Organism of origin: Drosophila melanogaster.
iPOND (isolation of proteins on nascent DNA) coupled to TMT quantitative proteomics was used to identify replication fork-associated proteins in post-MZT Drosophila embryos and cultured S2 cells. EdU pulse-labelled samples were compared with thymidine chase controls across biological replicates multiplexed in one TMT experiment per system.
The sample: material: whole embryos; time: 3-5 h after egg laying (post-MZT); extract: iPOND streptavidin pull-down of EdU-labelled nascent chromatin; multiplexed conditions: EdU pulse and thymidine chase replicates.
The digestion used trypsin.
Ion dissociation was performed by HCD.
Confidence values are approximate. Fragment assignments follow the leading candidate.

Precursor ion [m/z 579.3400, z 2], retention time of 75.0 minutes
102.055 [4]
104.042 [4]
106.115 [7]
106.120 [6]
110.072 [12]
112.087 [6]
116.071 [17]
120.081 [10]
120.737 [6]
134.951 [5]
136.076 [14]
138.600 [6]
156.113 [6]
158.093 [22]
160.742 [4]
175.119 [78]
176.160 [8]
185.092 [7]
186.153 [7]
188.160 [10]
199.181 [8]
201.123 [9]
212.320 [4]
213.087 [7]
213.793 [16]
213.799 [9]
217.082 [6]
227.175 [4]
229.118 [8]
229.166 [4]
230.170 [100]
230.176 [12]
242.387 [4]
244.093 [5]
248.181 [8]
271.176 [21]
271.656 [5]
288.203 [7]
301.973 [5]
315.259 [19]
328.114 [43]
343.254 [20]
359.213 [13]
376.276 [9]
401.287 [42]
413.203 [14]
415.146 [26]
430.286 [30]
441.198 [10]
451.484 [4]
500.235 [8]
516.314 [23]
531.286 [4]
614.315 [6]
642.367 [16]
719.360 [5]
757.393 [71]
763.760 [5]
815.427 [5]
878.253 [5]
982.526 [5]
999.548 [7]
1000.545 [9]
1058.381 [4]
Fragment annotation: 175.119 = y1+ +R, 288.203 = y2+ +I, 401.287 = y3+ +I, 516.314 = y4+ +D, 815.427 = y7+ +SPD, 343.254 = b1+ +[TMT6plex]-L, 430.286 = b2+ +S, 642.367 = b4+ +PD, 757.393 = b5+ +D, 158.093 = y1-NH3+, 271.176 = y2-NH3+, 614.315 = y5-NH3+, 315.259 = a1+, 185.092 = int SP, 199.181 = int II-CO, 201.123 = int DI-CO, 213.087 = int PD, 227.175 = int II, 229.118 = int DI, 328.114 = int PDD, 415.146 = int SPDD, 441.198 = int PDDI, 112.087 = R-NH3 immonium, 230.170 = whole tag
Candidate: [TMT6plex]-LSPDDIIR
Certainty: 0.99
PTMs: a TMT 6/10/11-plex tag on the N-terminus; Chemical formula: C48[13C]4H89N12[15N]O16; Calculated mass: 1156.6655 Da; Bond coverage: 6 of 7; Protein: FI22004p1 (cg7879, Q9W0D6); Protein positions: 934-941; Order not shown by the fragments: P3-D4